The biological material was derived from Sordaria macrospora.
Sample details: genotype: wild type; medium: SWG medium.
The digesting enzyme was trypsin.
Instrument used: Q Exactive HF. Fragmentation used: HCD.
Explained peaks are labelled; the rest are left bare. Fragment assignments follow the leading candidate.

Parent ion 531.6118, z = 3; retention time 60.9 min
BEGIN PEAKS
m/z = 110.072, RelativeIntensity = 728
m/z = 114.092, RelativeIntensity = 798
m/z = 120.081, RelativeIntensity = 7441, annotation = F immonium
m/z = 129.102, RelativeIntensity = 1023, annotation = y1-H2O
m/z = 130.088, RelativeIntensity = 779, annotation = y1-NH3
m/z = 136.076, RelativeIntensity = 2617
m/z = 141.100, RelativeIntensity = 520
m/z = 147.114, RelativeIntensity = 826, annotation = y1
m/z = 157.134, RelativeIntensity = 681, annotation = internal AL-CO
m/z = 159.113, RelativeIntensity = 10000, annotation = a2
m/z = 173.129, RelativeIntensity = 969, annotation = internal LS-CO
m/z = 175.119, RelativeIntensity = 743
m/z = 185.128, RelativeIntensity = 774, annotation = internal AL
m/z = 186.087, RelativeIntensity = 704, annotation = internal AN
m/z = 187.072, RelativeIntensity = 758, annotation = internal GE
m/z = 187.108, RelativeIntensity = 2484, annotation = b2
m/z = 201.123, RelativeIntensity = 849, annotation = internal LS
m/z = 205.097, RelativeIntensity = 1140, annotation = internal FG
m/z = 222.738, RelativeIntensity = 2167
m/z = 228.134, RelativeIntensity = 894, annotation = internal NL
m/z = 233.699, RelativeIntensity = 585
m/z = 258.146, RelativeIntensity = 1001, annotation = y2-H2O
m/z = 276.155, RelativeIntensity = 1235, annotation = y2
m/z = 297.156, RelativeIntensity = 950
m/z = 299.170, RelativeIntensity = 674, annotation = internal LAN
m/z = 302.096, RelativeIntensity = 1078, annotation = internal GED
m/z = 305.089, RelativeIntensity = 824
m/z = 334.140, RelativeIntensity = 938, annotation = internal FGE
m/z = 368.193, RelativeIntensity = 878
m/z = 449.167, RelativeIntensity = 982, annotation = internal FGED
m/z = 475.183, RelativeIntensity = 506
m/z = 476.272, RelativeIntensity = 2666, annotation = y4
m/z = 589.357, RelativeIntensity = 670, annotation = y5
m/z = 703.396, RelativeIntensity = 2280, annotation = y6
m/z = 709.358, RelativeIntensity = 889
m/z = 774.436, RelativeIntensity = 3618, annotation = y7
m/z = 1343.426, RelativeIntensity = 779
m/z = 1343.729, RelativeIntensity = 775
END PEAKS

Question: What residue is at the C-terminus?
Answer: Lysine (K).

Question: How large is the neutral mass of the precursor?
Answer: Evaluating 3 × (m/z − 1.00728) gives 1591.814 Da.

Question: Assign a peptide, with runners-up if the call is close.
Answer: SVFGEDALANLSIEK, near certain

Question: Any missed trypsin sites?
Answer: None.

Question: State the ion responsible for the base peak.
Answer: mz=159.113; ion=a2; description=the first 2 residues (SV), charge 1+, minus CO